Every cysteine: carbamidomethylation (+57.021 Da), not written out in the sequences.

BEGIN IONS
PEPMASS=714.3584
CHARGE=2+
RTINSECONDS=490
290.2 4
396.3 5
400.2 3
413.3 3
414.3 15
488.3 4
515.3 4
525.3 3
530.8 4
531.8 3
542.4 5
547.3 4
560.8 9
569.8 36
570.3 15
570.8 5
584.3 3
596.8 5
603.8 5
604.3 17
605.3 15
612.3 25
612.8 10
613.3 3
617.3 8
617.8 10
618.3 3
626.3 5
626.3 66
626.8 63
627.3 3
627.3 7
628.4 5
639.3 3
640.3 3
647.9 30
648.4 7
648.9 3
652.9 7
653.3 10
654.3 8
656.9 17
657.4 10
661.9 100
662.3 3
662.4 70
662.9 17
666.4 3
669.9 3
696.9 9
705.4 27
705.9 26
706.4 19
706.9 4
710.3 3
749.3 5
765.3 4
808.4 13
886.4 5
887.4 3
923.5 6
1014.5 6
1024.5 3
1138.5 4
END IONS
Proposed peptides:
1) DGKIKHEDTNLAS, probability 75%
2) DGKLKHEDTNLAS, probability 25%
Peak annotations for the leading candidate: 290.2 -> y3+; 396.3 -> b4-H2O+; 414.3 -> b4+; 488.3 -> y5-NH3+; 525.3 -> b5-NH3+; 542.4 -> b5+; 569.8 -> b10++; 626.3 -> b11++; 647.9 -> y12-H2O++; 656.9 -> y12++; 661.9 -> b12++; 662.3 -> b6-NH3+; 705.4 -> precursor-H2O++; 749.3 -> y7+; 808.4 -> b7+; 886.4 -> y8+; 887.4 -> y8+ M+1; 923.5 -> b8+; 1014.5 -> y9+; 1024.5 -> b9+; 1138.5 -> b10+

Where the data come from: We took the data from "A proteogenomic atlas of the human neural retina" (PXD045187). Taxon: Homo sapiens. The sample: material: neural retina; clinical group: healthy (no visual impairment). Proteins were digested with chymotrypsin. Spectrometer: timsTOF Pro 2. Low-resolution MS/MS; allow 0.5 m/z on fragment masses.